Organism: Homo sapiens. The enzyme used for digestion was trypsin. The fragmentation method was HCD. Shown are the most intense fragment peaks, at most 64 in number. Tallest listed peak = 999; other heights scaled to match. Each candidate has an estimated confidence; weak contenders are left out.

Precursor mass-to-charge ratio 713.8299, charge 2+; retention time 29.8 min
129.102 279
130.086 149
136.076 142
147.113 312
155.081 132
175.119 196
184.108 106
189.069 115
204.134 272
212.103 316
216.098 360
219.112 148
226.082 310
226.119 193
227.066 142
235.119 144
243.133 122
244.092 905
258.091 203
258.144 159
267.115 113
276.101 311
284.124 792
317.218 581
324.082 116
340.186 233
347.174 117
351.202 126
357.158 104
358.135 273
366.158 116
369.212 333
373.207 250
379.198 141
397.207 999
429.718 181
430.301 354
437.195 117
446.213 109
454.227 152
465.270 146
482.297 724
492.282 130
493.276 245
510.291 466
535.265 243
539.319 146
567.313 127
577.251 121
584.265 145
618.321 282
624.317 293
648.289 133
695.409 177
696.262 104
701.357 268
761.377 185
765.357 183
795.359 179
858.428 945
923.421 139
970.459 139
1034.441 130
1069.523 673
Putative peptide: NENPNPHMAFQK
ID confidence: 99%
Mods: none
Calculated mass: 1425.6459 Da
Mass error: -0.5 ppm
Species: Homo sapiens
Neutral mass: 1425.645 Da
Ions assigned: {"y1-H2O": 129.102, "y1-NH3": 130.086, "y1": 147.113, "a2": 216.098, "b2-H2O": 226.082, "b2-NH3": 227.066, "b2": 244.092, "y2-NH3": 258.144, "b3": 358.135, "PHM internal": 366.158, "y7^2": 429.718, "PHMA internal": 437.195, "PNPH internal": 446.213, "y4": 493.276, "y9^2": 535.265, "PNPHM internal": 577.251, "PHMAF internal": 584.265, "y5": 624.317, "y11-NH3^2": 648.289, "y6": 761.377, "y7": 858.428, "y9": 1069.523}